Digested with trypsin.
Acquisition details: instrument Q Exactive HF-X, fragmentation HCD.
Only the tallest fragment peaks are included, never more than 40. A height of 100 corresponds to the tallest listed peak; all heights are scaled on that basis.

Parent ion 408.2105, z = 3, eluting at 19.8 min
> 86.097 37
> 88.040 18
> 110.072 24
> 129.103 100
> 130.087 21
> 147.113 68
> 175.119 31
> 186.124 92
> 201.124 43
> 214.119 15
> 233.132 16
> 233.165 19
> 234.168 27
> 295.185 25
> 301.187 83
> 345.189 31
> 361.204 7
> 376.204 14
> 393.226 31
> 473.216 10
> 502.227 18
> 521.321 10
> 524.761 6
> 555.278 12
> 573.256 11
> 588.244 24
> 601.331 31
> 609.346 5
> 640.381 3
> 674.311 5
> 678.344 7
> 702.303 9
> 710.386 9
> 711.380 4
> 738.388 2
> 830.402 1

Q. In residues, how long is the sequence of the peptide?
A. 10 residues long.

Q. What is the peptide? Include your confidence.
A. TREDAEKFAR
Posterior probability: 99%

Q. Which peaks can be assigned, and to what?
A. 88.040 [Imm-D]; 175.119 [y1]; 361.204 [y6^2]; 393.226 [y3]; 502.227 [b4]; 521.321 [y4]; 524.761 [b9^2]; 674.311 [a6]; 702.303 [b6]; 830.402 [b7]

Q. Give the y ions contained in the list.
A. y1, y3, y4 and y6.